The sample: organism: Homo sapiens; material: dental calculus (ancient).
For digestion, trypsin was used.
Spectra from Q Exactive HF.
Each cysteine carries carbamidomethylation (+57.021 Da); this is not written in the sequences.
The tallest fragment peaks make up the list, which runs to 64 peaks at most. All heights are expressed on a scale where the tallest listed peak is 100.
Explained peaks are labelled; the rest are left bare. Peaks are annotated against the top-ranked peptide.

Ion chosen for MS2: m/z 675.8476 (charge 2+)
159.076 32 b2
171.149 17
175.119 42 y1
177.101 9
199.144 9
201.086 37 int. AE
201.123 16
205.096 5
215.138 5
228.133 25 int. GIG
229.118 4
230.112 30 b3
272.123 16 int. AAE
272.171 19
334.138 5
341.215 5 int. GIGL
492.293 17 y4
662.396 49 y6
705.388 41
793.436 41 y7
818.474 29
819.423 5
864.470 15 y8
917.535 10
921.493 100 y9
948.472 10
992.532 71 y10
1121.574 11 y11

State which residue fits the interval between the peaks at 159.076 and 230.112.
A difference of 71.036 is observed; it matches alanine (A), residue mass 71.037.

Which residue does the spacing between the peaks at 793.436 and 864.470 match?
That is a gap of 71.034, so it matches alanine (A) (residue mass 71.037).

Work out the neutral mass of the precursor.
1349.681 Da, from (m/z − 1.00728) × 2.

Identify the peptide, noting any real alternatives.
SAAEAGAMGIGLFR
Confidence in the match: 0.99

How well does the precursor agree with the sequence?
theoretical_mz=675.8454; error=+3.3 ppm.

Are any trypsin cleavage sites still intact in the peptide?
Count: 0.

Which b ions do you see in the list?
b2 and b3.

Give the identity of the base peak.
What appears at m/z 921.493 is y9, namely the last 9 residues (GAMGIGLFR), charge 1+.